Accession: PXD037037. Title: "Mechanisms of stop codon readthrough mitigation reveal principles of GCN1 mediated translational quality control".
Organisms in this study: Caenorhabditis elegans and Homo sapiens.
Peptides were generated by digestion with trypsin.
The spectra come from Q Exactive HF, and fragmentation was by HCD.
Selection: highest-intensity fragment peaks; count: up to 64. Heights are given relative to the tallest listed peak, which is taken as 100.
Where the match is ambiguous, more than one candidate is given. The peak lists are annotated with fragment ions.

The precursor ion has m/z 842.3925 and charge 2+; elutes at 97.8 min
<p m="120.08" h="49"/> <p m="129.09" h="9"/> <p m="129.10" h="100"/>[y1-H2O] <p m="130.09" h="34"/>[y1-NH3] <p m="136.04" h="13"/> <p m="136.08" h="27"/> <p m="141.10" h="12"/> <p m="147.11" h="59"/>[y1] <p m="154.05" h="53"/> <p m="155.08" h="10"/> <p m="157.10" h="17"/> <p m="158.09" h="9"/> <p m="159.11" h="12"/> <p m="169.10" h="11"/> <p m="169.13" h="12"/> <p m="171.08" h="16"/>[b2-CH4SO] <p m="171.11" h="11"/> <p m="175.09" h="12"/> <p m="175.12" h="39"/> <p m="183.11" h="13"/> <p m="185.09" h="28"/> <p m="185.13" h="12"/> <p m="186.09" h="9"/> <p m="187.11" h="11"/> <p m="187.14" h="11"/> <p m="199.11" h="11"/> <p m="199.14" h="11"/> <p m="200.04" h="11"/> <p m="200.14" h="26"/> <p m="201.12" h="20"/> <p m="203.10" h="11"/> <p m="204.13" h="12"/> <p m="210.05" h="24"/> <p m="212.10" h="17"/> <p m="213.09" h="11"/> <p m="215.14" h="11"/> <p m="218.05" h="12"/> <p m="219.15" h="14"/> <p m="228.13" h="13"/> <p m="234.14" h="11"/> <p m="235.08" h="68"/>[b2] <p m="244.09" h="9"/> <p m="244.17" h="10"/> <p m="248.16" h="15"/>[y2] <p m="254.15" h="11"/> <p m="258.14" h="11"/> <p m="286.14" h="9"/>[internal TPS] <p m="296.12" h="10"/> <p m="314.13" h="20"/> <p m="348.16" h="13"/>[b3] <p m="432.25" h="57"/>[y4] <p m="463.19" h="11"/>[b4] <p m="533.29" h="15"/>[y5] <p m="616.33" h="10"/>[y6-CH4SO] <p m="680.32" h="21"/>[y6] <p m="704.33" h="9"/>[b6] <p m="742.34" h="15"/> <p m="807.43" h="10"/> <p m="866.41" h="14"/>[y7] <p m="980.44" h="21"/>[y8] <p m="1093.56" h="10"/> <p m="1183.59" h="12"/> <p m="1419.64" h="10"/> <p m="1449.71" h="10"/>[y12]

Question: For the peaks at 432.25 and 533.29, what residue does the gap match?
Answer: Gap 101.04: threonine (T), residue mass 101.05.

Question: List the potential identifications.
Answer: SM[Oxidation]IDQLNWM[Oxidation]TPSTK - 99%

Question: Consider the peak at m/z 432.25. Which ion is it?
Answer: The ion y4 accounts for m/z 432.25: the last 4 residues (PSTK), charge 1+.

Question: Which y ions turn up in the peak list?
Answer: y1, y2, y4, y5, y6, y7, y8 and y12.

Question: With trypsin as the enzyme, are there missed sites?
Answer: Count: 0.

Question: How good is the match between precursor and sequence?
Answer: Error +3.6 ppm vs. calculated m/z 842.3895.